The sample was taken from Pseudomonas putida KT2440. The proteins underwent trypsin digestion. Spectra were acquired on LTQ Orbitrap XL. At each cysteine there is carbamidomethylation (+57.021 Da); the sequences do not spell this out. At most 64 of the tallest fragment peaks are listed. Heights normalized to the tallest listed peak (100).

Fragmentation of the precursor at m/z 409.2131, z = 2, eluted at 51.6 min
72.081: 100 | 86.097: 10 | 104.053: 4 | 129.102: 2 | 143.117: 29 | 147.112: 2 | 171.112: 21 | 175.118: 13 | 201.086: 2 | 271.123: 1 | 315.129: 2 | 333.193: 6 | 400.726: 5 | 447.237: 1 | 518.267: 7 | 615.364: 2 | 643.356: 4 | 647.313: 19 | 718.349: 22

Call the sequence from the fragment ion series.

Neutral precursor mass: 816.412 Da, from m/z 409.2131 at charge 2+.

y ions read from the C-terminal end; the starting point is water plus a proton (19.018):
y1 147.112: +128.094 = K
y2 333.193: +186.081 = W
y3 447.237: +114.044 = N
y4 518.267: +71.030 = A
y5 647.313: +129.046 = E
y6 718.349: +71.036 = A
From the last y ion to the intact peptide (MH+): 99.07 = V

Match: VAEANWK, calculated mass 816.413 Da.

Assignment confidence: near certain, 99%
Peaks accounted for:
imm(V): 72.081
y1-H2O+: 129.102
a2+: 143.117
y1+: 147.112
b2+: 171.112
int. AE: 201.086
int. EAN: 315.129
y2+: 333.193
y3+: 447.237
y4+: 518.267
y5+: 647.313
y6+: 718.349